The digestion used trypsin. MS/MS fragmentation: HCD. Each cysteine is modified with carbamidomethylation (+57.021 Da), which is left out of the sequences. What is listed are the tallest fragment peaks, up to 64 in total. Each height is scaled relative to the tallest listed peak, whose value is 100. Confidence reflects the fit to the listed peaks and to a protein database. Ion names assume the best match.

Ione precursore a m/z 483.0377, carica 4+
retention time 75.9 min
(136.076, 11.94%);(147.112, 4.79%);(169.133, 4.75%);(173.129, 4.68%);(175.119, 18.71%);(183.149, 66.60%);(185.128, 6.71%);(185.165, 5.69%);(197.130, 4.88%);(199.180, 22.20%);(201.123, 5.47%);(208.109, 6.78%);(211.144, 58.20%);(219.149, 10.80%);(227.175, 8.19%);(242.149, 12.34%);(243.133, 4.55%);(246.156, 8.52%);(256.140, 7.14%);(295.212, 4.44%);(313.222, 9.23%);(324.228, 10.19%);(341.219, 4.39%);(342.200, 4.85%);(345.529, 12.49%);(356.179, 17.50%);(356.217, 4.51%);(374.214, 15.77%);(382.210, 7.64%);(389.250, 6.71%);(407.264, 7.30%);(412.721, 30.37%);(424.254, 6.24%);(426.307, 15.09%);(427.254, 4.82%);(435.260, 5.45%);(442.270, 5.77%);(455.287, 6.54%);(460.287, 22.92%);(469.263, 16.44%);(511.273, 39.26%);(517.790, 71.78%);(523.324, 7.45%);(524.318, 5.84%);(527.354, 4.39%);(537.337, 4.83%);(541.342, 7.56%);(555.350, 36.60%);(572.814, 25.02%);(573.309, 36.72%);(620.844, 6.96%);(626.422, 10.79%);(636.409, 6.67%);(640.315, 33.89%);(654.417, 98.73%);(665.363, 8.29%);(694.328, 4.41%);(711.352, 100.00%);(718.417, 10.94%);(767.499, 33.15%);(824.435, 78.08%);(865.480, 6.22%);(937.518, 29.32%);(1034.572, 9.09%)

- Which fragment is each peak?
  175.119 (y1 +R); 246.156 (y2 +A); 374.214 (y3 +Q); 511.273 (y4 +H); 256.140 (y4++); 640.315 (y5 +E); 711.352 (y6 +A); 356.179 (y6++); 824.435 (y7 +I); 412.721 (y7++); 937.518 (y8 +L); 469.263 (y8++); 1034.572 (y9 +P); 517.790 (y9++); 345.529 (y9+++); 313.222 (b3 +KAL); 426.307 (b4 +I); 555.350 (b5 +E); 654.417 (b6 +V); 767.499 (b7 +L); 694.328 (y6-NH3); 572.814 (y10-H2O++); 573.309 (y10-NH3++); 295.212 (b3-H2O); 537.337 (b5-H2O); 636.409 (b6-H2O); 527.354 (a5); 626.422 (a6); 183.149 (int(PL-CO)); 185.128 (int(AL)); 199.180 (int(LI-CO)); 211.144 (int(PL)); 227.175 (int(LI)); 242.149 (int(LQ)); 243.133 (int(IE)); 324.228 (int(PLI)); 341.219 (int(VLQ)); 342.200 (int(IEV)); 356.217 (int(LIE)); 427.254 (int(ALIE)); 455.287 (int(LIEV))

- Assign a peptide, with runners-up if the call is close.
  KALIEVLQPLIAEHQAR, 99%

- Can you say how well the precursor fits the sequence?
  Expected m/z 483.0375; deviation +0.5 ppm.

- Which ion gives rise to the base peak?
  The peak at m/z 711.352 is the ion y6, which here means the last 6 residues (AEHQAR), charge 1+.

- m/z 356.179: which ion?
  For m/z 356.179, the assignment is y6++: the last 6 residues (AEHQAR), charge 2+.

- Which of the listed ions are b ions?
  b3, b4, b5, b6 and b7.